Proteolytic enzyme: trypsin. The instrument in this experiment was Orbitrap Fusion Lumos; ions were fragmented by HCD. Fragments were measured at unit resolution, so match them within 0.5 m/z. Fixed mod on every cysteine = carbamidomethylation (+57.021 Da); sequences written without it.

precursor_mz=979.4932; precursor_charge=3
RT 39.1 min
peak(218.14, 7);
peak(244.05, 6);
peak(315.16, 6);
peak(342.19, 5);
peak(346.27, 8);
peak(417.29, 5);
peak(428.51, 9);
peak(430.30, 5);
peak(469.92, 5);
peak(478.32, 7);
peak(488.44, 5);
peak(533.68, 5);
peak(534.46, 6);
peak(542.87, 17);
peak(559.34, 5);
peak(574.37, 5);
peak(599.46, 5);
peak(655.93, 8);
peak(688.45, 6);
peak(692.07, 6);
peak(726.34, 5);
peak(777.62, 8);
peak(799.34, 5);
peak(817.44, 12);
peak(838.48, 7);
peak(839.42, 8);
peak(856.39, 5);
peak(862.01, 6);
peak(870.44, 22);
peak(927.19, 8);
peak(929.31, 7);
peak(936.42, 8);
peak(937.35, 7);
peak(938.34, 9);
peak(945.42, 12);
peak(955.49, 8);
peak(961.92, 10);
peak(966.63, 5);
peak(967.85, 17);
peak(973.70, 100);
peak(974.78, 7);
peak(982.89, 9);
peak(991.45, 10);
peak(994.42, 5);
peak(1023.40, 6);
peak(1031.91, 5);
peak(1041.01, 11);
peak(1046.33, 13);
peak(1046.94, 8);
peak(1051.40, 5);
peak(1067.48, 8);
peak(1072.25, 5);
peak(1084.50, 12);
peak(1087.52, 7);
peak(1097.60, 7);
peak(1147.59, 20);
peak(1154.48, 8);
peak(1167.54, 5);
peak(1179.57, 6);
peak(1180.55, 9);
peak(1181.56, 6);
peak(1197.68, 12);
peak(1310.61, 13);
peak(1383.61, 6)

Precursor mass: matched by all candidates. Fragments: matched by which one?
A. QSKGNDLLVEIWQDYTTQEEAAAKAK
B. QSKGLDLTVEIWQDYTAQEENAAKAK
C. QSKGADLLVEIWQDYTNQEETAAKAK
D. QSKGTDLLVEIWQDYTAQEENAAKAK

A

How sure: 99%
Labelled peaks: [(218.14, "y2 +AK"), (346.27, "y3 +K"), (417.29, "y4 +A"), (488.44, "y5 +A"), (559.34, "y6 +A"), (688.45, "y7 +E"), (817.44, "y8 +E"), (945.42, "y9 +Q"), (1147.59, "y11 +TT"), (574.37, "y11^2"), (1310.61, "y12 +Y"), (655.93, "y12^2"), (777.62, "y14^2 +QD"), (870.44, "y15^2 +W"), (927.19, "y16^2 +I"), (991.45, "y17^2 +E"), (1041.01, "y18^2 +V"), (1097.60, "y19^2 +L"), (1154.48, "y20^2 +L"), (856.39, "b8"), (955.49, "b9 +V"), (478.32, "b9^2"), (1084.50, "b10 +E"), (542.87, "b10^2"), (1197.68, "b11 +I"), (599.46, "b11^2"), (1383.61, "b12 +W"), (799.34, "y8-H2O"), (838.48, "b8-H2O"), (839.42, "b8-NH3"), (1067.48, "b10-NH3"), (1179.57, "b11-H2O"), (982.89, "y17-NH3^2 or y17-H2O^2"), (1180.55, "b11-NH3 or b20-H2O^2"), (973.70, "prec-H2O^3")]